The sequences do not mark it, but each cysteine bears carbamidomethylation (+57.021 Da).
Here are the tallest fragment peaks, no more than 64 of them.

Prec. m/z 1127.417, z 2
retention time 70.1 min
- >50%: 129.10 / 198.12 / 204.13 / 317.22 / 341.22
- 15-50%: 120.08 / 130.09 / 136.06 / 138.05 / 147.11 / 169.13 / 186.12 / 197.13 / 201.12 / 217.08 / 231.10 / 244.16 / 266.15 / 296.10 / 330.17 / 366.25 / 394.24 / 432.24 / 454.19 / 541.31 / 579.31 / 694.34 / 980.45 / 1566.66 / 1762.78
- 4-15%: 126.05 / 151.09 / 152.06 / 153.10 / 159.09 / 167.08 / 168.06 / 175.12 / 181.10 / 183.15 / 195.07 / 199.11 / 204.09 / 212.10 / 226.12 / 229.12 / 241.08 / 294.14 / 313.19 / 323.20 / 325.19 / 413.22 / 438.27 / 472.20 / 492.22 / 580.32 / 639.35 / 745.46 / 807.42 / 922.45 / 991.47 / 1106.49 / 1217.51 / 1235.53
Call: KS[+79.9663]PVFS[+79.9663]DEDS[+79.9663]DLDFDIGK
Probability: 95%
Mods: phosphorylation on S2, phosphorylation on S6 and phosphorylation on S10 | Chemical formula: C88H135N20O43P3 | Calculated mass: 2252.8205 Da | Share of listed intensity explained: 58% | Bonds covered: 10 of 17 | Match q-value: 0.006 | Residues the ladder does not order: K1-S2, P3-V4, F5-S10
Marked peaks: 129.10 (y1-H2O+) | 204.13 (y2+) | 198.12 (b2-H3PO4+) | 317.22 (y3+) | 432.24 (y4+) | 579.31 (y5+) | 296.10 (b2+) | 147.11 (y1+) | 120.08 (F immonium) | 394.24 (b4-H3PO4+) | 541.31 (b5-H3PO4+) | 186.12 (y2-H2O+) | 130.09 (y1-NH3+) | 169.13 (int(PV-CO)) | 694.34 (y6+) | 197.13 (int(PV)) | 201.12 (int(DL-CO)) | 492.22 (b4+) | 807.42 (y7+) | 1235.53 (y11-H3PO4+) | 229.12 (int(DL)) | 991.47 (y9-H3PO4+) | 1106.49 (y10-H3PO4+) | 922.45 (y8+)

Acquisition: The biological source of the sample is Mus musculus. Sample conditions: extract: phosphopeptides (titanium dioxide enrichment). The digesting enzyme was trypsin. The instrument in this experiment was Q Exactive.